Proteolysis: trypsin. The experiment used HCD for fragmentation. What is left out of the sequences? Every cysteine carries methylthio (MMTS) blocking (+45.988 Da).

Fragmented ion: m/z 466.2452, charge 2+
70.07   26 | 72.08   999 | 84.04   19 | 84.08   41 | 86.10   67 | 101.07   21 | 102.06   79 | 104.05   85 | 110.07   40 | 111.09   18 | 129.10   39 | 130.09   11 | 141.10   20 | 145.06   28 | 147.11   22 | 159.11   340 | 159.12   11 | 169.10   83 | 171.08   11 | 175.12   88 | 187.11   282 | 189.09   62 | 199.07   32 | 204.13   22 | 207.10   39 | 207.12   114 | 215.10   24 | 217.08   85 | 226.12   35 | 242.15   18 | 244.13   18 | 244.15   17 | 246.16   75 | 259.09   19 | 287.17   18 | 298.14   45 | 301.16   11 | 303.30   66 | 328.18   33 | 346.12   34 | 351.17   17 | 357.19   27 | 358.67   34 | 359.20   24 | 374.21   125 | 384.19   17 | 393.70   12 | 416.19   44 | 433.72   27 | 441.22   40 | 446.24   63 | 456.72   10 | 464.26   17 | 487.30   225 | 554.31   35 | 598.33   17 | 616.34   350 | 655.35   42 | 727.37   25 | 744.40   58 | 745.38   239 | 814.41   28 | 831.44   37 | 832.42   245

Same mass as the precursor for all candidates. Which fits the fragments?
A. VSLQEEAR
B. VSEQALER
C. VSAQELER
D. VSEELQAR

D.

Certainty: firm, 99%
Fragment annotation:
| m/z | ion |
|---|---|
| 72.08 | immonium V |
| 84.04 | immonium E-H2O |
| 86.10 | immonium L/I |
| 101.07 | immonium Q |
| 102.06 | immonium E |
| 159.11 | a2 |
| 169.10 | b2-H2O |
| 175.12 | y1 |
| 187.11 | b2 |
| 189.09 | int. SE-CO |
| 199.07 | int. SE-H2O |
| 217.08 | int. SE |
| 242.15 | int. LQ |
| 244.15 | y4^2 |
| 246.16 | y2 |
| 259.09 | int. EE |
| 298.14 | b3-H2O |
| 346.12 | int. SEE |
| 357.19 | y3-NH3 |
| 374.21 | y3 |
| 487.30 | y4 |
| 598.33 | y5-H2O |
| 616.34 | y5 |
| 727.37 | y6-H2O |
| 745.38 | y6 |
| 814.41 | y7-H2O |
| 832.42 | y7 |